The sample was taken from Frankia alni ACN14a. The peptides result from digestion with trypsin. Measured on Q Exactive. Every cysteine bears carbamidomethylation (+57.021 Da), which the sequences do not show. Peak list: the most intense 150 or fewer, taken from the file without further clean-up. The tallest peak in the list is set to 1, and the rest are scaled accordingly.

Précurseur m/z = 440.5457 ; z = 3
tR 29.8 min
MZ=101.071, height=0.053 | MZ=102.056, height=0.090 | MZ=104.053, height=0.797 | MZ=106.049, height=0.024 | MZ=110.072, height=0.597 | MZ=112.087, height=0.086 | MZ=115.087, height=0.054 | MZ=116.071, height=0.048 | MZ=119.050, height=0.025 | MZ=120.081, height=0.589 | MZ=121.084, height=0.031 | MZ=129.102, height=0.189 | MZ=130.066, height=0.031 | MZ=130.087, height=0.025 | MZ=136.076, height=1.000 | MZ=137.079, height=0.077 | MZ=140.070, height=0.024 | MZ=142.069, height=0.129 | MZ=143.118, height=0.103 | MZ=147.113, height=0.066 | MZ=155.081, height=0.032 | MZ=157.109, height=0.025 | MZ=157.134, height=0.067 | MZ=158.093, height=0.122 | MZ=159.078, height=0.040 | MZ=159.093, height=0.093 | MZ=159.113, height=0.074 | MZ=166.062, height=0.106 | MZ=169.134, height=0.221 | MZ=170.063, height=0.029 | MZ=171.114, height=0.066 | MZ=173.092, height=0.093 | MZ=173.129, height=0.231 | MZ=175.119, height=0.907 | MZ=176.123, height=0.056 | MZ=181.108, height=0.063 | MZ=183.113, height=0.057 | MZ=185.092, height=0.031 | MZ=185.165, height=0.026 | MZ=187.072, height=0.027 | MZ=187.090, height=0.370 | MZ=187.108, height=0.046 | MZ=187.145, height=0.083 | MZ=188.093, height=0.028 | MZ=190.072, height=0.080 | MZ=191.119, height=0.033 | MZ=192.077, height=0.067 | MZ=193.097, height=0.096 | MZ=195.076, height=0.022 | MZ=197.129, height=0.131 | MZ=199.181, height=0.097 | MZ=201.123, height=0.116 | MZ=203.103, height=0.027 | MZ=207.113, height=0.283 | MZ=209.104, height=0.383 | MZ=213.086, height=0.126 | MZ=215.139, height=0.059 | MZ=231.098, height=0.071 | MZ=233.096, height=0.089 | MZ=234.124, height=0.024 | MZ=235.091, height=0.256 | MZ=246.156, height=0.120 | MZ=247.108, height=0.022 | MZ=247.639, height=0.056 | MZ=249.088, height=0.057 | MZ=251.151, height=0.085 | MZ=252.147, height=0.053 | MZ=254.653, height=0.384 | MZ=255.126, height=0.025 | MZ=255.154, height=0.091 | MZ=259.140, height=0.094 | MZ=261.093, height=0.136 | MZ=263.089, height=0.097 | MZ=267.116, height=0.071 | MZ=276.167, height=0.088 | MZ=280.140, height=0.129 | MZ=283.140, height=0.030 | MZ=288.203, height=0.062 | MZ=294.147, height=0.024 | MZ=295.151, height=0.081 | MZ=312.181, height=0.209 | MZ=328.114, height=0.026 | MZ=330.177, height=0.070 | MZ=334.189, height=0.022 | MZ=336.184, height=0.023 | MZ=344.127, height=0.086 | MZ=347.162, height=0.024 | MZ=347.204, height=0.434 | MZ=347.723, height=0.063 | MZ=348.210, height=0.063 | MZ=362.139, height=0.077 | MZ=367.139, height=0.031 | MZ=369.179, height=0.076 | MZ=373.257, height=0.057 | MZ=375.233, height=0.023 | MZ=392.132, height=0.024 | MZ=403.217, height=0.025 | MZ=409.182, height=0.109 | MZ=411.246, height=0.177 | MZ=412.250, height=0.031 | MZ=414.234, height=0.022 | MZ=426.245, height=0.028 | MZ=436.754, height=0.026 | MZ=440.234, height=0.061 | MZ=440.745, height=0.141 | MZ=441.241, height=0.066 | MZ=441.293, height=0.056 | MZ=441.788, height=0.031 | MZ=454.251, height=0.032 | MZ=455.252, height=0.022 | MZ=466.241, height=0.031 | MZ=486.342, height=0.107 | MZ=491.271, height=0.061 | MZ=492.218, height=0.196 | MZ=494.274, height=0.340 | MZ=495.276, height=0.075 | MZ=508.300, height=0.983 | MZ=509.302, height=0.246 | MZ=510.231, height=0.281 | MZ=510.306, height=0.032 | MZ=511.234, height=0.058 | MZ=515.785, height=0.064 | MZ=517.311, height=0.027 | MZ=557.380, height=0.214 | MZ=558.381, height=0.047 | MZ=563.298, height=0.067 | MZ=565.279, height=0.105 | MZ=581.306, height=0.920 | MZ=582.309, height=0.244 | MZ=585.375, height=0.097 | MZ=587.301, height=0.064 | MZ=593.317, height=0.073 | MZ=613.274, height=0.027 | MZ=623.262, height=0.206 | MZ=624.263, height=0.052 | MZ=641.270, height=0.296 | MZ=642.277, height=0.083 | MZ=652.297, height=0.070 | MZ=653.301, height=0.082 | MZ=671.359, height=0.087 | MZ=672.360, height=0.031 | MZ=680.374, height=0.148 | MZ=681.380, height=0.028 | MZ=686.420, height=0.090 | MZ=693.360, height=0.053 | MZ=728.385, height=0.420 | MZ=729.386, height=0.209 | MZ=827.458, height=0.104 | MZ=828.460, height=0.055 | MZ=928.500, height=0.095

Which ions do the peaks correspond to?
mz,ion
175.12,y1 +R
312.18,y2 +H
411.25,y3 +V
508.30,y4 +P
254.65,y4 2+
671.36,y5 +Y
336.18,y5 2+
728.39,y6 +G
827.46,y7 +V
414.23,y7 2+
928.50,y8 +T
263.09,b2 +MM
392.13,b3 +E
157.11,y1-H2O
158.09,y1-NH3
295.15,y2-NH3
491.27,y4-NH3
235.09,a2
334.19,int. PVH
344.13,int. MET-H2O
362.14,int. MET
102.06,imm(E)
104.05,imm(M)
110.07,imm(H)
112.09,imm(R-NH3)
136.08,imm(Y)
137.08,imm(Y) 13C
176.12,y1 13C
255.15,y4 2+ 13C
412.25,y3 13C
509.30,y4 13C
510.31,y4 13C2
672.36,y5 13C
729.39,y6 13C
828.46,y7 13C

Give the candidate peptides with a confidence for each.
MMETVGYPVHR
Assignment confidence: high
Other contenders: none found